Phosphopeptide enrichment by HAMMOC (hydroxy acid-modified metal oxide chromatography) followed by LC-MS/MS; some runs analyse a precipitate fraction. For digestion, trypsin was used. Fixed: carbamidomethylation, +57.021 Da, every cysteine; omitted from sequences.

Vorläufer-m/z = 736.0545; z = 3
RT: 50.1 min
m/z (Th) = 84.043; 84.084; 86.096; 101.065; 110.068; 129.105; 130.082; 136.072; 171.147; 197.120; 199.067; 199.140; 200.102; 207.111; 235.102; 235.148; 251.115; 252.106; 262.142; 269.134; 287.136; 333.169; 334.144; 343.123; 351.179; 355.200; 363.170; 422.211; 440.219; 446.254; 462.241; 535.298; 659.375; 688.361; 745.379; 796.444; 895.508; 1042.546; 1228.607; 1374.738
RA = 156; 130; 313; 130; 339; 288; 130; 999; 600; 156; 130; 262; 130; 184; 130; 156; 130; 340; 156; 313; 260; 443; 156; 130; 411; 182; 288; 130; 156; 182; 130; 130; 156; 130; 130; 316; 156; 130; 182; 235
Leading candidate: VVYAQSALGAYSTVHNVLADK
ID confidence: good
Not ruled out: none close
Elemental formula: C99H156N26O31 | Calculated mass: 2205.1430 Da | Precursor error: -0.6 ppm | Bonds covered: 8 of 20 | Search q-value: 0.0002 | Observed mass: 2205.142 Da
Assigned peaks:
- y2, 262.142
- y3, 333.169
- y4, 446.254
- y6, 659.375
- y7, 796.444
- y8, 895.508
- y13, 1374.738
- b2, 199.140
- y1-H2O, 129.105
- y1-NH3, 130.082
- y11-H2O, 1228.607
- a2, 171.147
- int AQS, 287.136
- int VHN, 351.179
- int YAQ, 363.170
- int VYAQ, 462.241
- imm(Q-NH3), 84.043
- imm(K-NH3), 84.084
- imm(L/I), 86.096